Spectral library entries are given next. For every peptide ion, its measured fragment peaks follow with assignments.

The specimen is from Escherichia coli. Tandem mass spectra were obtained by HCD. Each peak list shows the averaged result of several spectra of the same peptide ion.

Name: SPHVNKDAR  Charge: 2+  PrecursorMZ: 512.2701
72.08/0.186 (V immonium)
84.08/0.051 (K-NH3 immonium)
86.10/0.219
102.06/0.018
110.07/0.546 (H immonium)
112.09/0.017 (R-NH3 immonium)
129.10/0.092
130.09/0.044
133.06/0.022
136.08/0.031
138.07/0.057
143.12/0.066
147.11/0.087
157.10/0.125 (a2+)
169.14/0.020
171.11/0.023
175.12/0.091 (y1+)
185.09/0.076 (b2+)
185.17/0.024
197.13/0.024
207.09/0.017
209.14/0.189 (int(HV-CO))
226.12/0.020
229.13/0.021 (y2-NH3+)
229.16/0.026
233.13/0.099
235.12/0.046 (int(PH))
237.14/0.212 (int(HV))
246.16/1.000 (y2+)
246.18/0.030
252.11/0.050
261.13/0.034
304.14/0.163 (b3-H2O+)
322.15/0.122 (b3+)
333.17/0.029
340.16/0.022
351.18/0.018 (int(HVN))
351.70/0.022 (y6++)
361.19/0.029 (y3+)
363.18/0.043
366.22/0.021
393.23/0.023 (a4+)
403.21/0.020 (b4-H2O+)
411.72/0.034 (y7-NH3++)
420.23/0.914 (y7++)
421.22/0.041 (b4+)
422.22/0.023 (b4+ isotope)
426.73/0.021
468.76/0.147 (y8++)
489.28/0.033 (y4+)
503.27/0.121 (precursor-H2O++)
576.29/0.096
586.30/0.024 (y5-NH3+)
591.33/0.043
592.33/0.066
594.30/0.122
603.33/0.337 (y5+)
664.35/0.047
702.39/0.278 (y6+)
760.38/0.057 (b7-H2O+)
777.43/0.032
778.39/0.062 (b7+)
839.45/0.122 (y7+)
885.55/0.019
Posterior probability: 99%

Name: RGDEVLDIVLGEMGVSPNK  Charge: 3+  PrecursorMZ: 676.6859
102.06/0.162 (E immonium)
110.07/0.150
120.08/0.269
129.10/0.222 (y1-H2O+)
136.08/0.163
143.12/0.145
147.11/0.187 (y1+)
171.11/0.327
175.12/0.181
185.17/0.167
201.12/0.151
215.14/0.119
218.15/0.182
223.18/0.157
227.18/0.151
246.16/0.331
251.18/0.129
270.14/0.361
284.20/0.569
303.31/0.206
358.21/0.444 (y3+)
369.21/0.162
380.69/0.157
397.28/0.327
418.21/0.161
437.23/0.386
445.24/0.480 (y4+)
449.73/0.144 (b8++)
466.30/0.137
499.27/0.191 (b9++)
531.29/0.167
557.27/0.148 (b5+)
558.29/0.164
560.29/0.125
601.33/0.308 (y6+)
700.39/0.120
701.42/0.238
717.37/0.356
732.37/0.237 (y7+)
760.37/0.444
785.38/1.000 (b7+)
788.40/0.455
802.47/0.426
813.48/0.128
859.44/0.952
861.41/0.118 (y8+)
873.46/0.542
884.51/0.340
898.46/0.835 (b8+)
900.45/0.144
915.55/0.245
918.43/0.758 (y9+)
958.51/0.570
969.54/0.136 (a9+)
983.59/0.199
986.54/0.147
997.53/0.789 (b9+)
1031.52/0.355 (y10+)
1044.60/0.273
1071.59/0.340
1082.63/0.131
1083.63/0.255
1110.60/0.138
1115.58/0.134
Posterior probability: 99%